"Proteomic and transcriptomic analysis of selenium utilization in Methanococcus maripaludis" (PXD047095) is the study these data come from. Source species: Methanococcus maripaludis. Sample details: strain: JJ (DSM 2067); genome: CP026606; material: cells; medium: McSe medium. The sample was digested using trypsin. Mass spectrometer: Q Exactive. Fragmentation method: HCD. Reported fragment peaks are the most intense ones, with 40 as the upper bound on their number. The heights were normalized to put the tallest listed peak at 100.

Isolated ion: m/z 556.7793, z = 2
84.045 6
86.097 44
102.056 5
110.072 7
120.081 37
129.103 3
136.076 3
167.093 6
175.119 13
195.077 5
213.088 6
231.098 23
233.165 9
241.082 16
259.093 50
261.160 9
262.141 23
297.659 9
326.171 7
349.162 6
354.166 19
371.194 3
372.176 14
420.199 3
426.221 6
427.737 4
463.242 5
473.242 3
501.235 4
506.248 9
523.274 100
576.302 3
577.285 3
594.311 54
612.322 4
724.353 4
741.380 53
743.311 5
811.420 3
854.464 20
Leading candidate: EELFAPGH(+57.02)R
Confidence in the match: fair
Precursor neutral mass: 1111.544 Da
Ion assignments:
84.045 6 immonium E-H2O
86.097 44 immonium L/I
102.056 5 a1
110.072 7 immonium H
120.081 37 immonium F
129.103 3 none
136.076 3 none
167.093 6 none
175.119 13 y1
195.077 5 none
213.088 6 none
231.098 23 a2
233.165 9 int. LF-CO
241.082 16 b2-H2O
259.093 50 b2
261.160 9 int. LF
262.141 23 y4(2+)
297.659 9 y5(2+)
326.171 7 none
349.162 6 int. PGH(+57.02)
354.166 19 b3-H2O
371.194 3 y6(2+)
372.176 14 b3
420.199 3 int. APGH(+57.02)
426.221 6 y3
427.737 4 y7(2+)
463.242 5 none
473.242 3 none
501.235 4 b4-H2O
506.248 9 y4-NH3
523.274 100 y4
576.302 3 none
577.285 3 y5-NH3
594.311 54 y5
612.322 4 none
724.353 4 y6-NH3
741.380 53 y6
743.311 5 none
811.420 3 none
854.464 20 y7